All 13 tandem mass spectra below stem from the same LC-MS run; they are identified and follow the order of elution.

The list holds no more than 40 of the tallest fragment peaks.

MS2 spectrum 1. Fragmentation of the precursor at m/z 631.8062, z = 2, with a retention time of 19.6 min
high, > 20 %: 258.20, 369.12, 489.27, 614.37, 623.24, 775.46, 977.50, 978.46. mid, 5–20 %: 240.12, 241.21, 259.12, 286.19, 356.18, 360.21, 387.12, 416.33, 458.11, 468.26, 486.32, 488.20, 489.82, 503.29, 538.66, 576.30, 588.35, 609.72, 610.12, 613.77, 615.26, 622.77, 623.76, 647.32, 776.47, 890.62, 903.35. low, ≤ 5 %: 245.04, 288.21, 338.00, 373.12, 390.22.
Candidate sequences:
1. WVSDQASEGKR | 99%
Annotation: 258.20 (a2); 286.19 (b2); 356.18 (b3-NH3); 360.21 (y3); 373.12 (b3); 488.20 (b4); 489.27 (y4); 538.66 (y10^2); 576.30 (y5); 588.35 (a5); 622.77 (prec-H2O^2); 623.76 (prec-NH3^2); 647.32 (y6); 775.46 (y7); 776.47 (y7+i); 903.35 (b8); 977.50 (y9); 978.46 (y9+i)

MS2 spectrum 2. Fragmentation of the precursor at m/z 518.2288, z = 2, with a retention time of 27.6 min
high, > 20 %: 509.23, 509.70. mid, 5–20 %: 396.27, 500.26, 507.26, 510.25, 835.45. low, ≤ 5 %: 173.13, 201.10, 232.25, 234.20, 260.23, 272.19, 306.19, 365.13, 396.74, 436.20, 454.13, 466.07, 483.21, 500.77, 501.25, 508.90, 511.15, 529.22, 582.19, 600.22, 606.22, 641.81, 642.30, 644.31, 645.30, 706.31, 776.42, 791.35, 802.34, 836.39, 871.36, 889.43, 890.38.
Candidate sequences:
1. EDFHAAMSK | 99%
Annotation: 234.20 (y2); 365.13 (y3); 396.27 (y7^2); 436.20 (y4); 507.26 (y5); 509.23 (prec-H2O^2); 529.22 (b4); 582.19 (b5-H2O); 600.22 (b5); 644.31 (y6); 645.30 (y6+i); 791.35 (y7); 802.34 (b7); 871.36 (b8-H2O)

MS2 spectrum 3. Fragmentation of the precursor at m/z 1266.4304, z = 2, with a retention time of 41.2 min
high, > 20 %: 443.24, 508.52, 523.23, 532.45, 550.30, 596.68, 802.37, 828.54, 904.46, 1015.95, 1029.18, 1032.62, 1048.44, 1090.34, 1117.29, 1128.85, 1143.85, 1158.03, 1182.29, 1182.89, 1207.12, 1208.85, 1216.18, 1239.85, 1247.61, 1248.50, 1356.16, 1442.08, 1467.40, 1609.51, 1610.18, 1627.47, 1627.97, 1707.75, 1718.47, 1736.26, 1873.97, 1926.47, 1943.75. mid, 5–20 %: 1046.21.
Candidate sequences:
1. DC(+57.02)PESC(+57.02)GVC(+57.02)TTGC(+57.02)MDHDENC(+57.02)K | 90%
Annotation: 550.30 (y4); 802.37 (y6); 1015.95 (y17^2); 1048.44 (y8); 1128.85 (y19^2); 1467.40 (y12); 1609.51 (y13-H2O); 1627.47 (y13); 1943.75 (y16)

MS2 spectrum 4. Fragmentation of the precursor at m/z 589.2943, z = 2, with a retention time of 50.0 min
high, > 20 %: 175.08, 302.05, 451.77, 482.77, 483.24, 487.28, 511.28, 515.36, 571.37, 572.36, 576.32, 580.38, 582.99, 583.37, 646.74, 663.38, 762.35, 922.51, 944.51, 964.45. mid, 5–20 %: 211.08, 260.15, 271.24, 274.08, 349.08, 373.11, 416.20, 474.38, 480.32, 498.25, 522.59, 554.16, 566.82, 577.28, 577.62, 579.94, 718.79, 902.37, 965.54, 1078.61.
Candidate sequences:
1. VGVC(+57.02)VSGGLDSK | 99%
Annotation: 349.08 (y3); 416.20 (b4); 487.28 (a5); 498.25 (b5-NH3); 511.28 (y10^2); 515.36 (b5); 576.32 (y6); 577.28 (y6+i); 580.38 (prec-H2O^2); 663.38 (y7); 762.35 (y8); 922.51 (y9); 944.51 (b10); 1078.61 (y11)

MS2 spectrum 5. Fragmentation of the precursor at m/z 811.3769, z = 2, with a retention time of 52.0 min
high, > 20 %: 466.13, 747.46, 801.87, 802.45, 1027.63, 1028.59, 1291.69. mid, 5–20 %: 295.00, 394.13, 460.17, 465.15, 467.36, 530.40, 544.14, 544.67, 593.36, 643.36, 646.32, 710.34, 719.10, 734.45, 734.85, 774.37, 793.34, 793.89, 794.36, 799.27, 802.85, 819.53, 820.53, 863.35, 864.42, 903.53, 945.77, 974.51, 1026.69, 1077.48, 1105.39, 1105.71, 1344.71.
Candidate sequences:
1. AMQDAMAEEDKAALK | 99%
Annotation: 530.40 (y5); 646.32 (y12^2 or b12^2); 710.34 (y13^2); 774.37 (y7); 802.45 (prec-H2O^2); 903.53 (y8); 974.51 (y9); 1105.71 (y10); 1291.69 (y12)

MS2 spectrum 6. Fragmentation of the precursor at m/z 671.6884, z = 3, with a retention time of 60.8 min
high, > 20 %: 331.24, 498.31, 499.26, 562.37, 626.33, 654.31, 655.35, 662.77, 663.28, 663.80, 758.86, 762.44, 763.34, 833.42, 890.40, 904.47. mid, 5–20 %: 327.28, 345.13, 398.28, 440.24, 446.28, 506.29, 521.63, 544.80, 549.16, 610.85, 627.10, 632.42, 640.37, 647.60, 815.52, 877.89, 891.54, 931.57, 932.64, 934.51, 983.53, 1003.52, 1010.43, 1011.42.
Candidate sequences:
1. KAGAAVPESQALQDSSAAALK | 90%
Annotation: 331.24 (y3); 498.31 (b6); 499.26 (b6+i); 562.37 (b12^2); 626.33 (b13^2); 758.86 (y15^2); 762.44 (y8); 890.40 (y9); 891.54 (y9+i); 1003.52 (y10); 1010.43 (b11)

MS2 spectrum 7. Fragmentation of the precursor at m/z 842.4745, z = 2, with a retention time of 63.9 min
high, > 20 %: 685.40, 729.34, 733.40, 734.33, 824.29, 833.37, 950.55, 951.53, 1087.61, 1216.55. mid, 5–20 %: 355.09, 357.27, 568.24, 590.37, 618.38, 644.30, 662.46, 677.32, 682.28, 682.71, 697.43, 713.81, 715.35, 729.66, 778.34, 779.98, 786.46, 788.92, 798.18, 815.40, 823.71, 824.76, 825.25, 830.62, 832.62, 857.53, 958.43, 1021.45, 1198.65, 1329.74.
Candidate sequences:
1. ILQIEETATPAEIKK | 99%
Annotation: 355.09 (b3); 685.40 (y6); 729.34 (y13^2); 786.46 (y7); 833.37 (prec-H2O^2); 857.53 (y8); 958.43 (y9); 1087.61 (y10); 1198.65 (y11-H2O); 1216.55 (y11); 1329.74 (y12)

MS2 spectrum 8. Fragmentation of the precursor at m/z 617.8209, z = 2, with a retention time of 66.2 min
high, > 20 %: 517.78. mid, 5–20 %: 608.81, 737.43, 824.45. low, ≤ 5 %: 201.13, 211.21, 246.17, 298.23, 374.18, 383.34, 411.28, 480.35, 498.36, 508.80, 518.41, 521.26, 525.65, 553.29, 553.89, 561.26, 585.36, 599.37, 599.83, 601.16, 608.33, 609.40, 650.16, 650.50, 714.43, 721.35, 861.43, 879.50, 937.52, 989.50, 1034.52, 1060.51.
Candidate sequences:
1. LSPISSEFQAR | 99%
Annotation: 201.13 (b2); 246.17 (y2); 298.23 (b3); 383.34 (a4); 411.28 (b4); 480.35 (b5-H2O); 498.36 (b5); 508.80 (y9-H2O^2); 517.78 (y9^2); 521.26 (y4); 561.26 (y10^2); 585.36 (b6); 608.81 (prec-H2O^2); 714.43 (b7); 737.43 (y6); 824.45 (y7); 861.43 (b8); 937.52 (y8); 989.50 (b9); 1034.52 (y9); 1060.51 (b10)

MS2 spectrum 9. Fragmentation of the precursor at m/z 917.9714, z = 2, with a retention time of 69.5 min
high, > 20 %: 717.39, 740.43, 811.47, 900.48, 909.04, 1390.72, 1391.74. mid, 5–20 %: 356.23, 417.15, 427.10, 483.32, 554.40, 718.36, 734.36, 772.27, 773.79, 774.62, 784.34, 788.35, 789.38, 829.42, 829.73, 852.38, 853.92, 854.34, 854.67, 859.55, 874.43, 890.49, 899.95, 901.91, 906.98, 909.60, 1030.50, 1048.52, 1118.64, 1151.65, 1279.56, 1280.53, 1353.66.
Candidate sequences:
1. ELLTVEQYAAPHPNPR | 90%
Annotation: 356.23 (b3); 483.32 (y4); 717.39 (y6); 718.36 (y6+i); 740.43 (y13^2); 788.35 (y7); 789.38 (y7+i); 853.92 (y15^2); 859.55 (y8); 909.04 (prec-H2O^2); 1030.50 (b9-NH3); 1118.64 (b10); 1279.56 (y11); 1280.53 (y11+i)

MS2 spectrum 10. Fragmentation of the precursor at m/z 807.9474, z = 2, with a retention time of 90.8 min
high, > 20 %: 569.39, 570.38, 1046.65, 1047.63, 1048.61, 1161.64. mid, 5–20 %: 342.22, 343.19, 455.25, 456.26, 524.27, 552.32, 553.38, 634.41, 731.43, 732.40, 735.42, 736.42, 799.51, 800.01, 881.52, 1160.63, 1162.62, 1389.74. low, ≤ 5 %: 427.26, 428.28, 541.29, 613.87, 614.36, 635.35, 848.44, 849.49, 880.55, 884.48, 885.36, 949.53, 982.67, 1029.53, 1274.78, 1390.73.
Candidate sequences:
1. ILDLNPTLTATSDIK | 99%
Annotation: 342.22 (b3); 427.26 (a4); 455.25 (b4); 524.27 (y10^2); 541.29 (a5); 552.32 (b5-NH3); 569.39 (b5); 634.41 (y6); 735.42 (y7); 848.44 (y8); 880.55 (b8); 949.53 (y9); 1029.53 (y10-NH3); 1046.65 (y10); 1160.63 (y11)

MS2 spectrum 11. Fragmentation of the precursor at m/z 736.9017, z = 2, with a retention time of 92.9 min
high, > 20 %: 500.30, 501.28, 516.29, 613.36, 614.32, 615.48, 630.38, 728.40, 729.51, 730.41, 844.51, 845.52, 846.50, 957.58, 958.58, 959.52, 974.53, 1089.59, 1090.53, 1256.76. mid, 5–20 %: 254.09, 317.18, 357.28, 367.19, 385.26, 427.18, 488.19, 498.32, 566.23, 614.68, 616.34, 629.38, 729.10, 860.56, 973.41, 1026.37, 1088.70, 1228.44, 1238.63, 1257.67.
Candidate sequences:
1. LASLMLDDPSLVAK | 90%
Annotation: 254.09 (b3-H2O); 317.18 (y3); 357.28 (a4); 367.19 (b4-H2O); 385.26 (b4); 498.32 (b5-H2O); 500.30 (y5-NH3); 516.29 (b5); 614.32 (y6); 629.38 (b6); 844.51 (y8); 957.58 (y9); 1088.70 (y10)

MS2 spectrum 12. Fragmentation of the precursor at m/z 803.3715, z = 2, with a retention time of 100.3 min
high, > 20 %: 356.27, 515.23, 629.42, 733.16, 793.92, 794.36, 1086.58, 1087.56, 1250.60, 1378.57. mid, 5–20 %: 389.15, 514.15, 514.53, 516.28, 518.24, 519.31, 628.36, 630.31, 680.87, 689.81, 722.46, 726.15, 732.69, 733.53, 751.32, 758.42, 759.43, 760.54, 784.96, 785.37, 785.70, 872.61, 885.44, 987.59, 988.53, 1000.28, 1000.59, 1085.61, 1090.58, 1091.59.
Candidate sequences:
1. NLQYSDYFDALEK | 99%
Annotation: 356.27 (b3); 389.15 (y3); 519.31 (b4); 689.81 (y11^2); 722.46 (y6); 794.36 (prec-H2O^2); 885.44 (y7); 1000.59 (y8); 1087.56 (y9); 1250.60 (y10); 1378.57 (y11)

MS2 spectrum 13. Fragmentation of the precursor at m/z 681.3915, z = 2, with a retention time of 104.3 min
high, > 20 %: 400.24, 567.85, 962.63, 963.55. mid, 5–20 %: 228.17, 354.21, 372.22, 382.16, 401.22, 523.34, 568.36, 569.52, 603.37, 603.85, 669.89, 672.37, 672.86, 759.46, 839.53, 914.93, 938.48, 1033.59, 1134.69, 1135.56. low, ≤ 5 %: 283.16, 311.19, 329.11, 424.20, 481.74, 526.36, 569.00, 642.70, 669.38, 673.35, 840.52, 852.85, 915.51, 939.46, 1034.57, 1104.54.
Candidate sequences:
1. GVTAAPPLFFITK | 85%
Annotation: 311.19 (b4-H2O); 329.11 (b4); 372.22 (a5); 382.16 (b5-H2O); 400.24 (b5); 401.22 (b5+i); 481.74 (y8^2); 603.37 (y11^2); 672.37 (prec-H2O^2); 962.63 (y8); 963.55 (y8+i); 1033.59 (y9); 1034.57 (y9+i); 1104.54 (y10)

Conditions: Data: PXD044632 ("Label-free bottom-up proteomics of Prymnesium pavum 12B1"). The sample is from Prymnesium parvum. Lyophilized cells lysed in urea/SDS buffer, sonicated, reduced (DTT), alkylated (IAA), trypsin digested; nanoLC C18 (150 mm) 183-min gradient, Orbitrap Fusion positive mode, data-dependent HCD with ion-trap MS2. Conditions of this sample: strain: 12B1; material: lyophilized cell pellet; extract: tryptic peptides (urea/SDS lysate). Proteolysis: trypsin. Note that the data were acquired on Orbitrap Fusion with CID fragmentation. Fragment m/z values are accurate only to about 0.5.